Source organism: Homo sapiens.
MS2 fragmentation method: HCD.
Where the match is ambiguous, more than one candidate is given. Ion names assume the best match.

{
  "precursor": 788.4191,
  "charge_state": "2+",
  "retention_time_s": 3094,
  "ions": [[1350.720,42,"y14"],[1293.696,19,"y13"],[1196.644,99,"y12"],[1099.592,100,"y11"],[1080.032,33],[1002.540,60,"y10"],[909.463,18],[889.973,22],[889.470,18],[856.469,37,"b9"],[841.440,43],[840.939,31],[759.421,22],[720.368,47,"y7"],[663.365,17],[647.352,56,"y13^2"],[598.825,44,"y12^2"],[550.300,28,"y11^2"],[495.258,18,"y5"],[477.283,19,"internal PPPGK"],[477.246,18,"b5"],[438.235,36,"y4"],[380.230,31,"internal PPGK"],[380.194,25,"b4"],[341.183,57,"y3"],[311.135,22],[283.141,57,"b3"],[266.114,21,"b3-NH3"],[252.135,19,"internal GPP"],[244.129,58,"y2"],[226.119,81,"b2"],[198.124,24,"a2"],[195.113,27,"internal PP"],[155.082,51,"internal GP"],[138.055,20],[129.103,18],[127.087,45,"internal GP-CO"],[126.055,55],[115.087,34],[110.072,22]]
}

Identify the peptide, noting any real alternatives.
PQGPPPPGKPQGPPPQ 99%

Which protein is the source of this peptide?
Basic salivary proline-rich protein 2 (PRB2, P02812), residues 89 to 104 (shared; other genes: 1).

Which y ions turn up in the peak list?
y2, y3, y4, y5, y7, y10, y11, y12, y13 and y14.

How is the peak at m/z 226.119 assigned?
You are looking at b2 at m/z 226.119, which corresponds to the first 2 residues (PQ), charge 1+.

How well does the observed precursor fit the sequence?
With a calculated m/z of 788.4175, the error comes to +2.0 ppm.